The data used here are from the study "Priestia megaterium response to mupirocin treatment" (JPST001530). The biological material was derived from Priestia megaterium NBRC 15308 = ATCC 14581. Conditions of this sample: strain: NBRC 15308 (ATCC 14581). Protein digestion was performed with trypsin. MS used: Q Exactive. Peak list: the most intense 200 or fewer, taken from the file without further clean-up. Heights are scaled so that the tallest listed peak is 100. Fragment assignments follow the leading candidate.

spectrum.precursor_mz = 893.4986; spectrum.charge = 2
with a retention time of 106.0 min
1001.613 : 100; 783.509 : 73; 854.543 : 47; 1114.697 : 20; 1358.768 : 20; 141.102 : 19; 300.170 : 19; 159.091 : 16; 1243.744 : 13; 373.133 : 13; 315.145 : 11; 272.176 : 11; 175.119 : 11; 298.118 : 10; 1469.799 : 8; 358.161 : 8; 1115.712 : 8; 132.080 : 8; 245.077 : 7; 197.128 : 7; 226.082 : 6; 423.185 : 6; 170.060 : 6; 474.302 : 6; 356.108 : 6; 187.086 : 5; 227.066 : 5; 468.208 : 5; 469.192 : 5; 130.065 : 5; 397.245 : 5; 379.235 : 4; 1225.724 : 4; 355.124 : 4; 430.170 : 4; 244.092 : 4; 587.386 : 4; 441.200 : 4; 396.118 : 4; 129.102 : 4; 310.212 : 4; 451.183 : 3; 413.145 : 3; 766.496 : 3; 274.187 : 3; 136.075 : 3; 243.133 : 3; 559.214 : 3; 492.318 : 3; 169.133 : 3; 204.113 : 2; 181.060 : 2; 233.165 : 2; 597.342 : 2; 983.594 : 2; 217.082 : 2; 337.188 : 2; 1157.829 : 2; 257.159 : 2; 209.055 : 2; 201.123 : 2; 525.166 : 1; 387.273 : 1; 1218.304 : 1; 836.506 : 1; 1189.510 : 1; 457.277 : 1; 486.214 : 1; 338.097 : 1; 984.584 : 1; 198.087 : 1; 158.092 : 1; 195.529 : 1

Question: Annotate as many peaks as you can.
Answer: 1001.613: y9, 783.509: y7, 854.543: y8, 1114.697: y10, 1358.768: y12, 300.170: b2, 159.091: W immonium, 1243.744: y11, 373.133: internal QDE, 315.145: internal WQ, 272.176: a2, 175.119: y1, 1469.799: y13-17, 358.161: internal DEI, 245.077: internal DE, 197.128: internal PV, 474.302: y4, 227.066: internal DE-18, 397.245: internal PVLS, 1225.724: y11-18, 355.124: internal QDE-18, 430.170: internal WQD, 244.092: internal QD, 587.386: y5, 310.212: internal PVL, 274.187: y2, 243.133: internal EI, 559.214: internal WQDE, 169.133: internal PV-28, 983.594: y9-18, 217.082: internal DE-28, 257.159: y2-17, 201.123: internal LS, 387.273: y3, 457.277: y4-17, 984.584: y9-17, 158.092: y1-17

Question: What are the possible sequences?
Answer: IWQDEIFAPVLSIVR
ID confidence: 99%
Alternative assignments: none

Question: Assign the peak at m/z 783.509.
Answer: Assignment for m/z 783.509: y7, i.e. the last 7 residues (PVLSIVR), charge 1+.

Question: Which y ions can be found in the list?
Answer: y1, y2, y3, y4, y5, y7, y8, y9, y10, y11 and y12.

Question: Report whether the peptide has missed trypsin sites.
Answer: None present.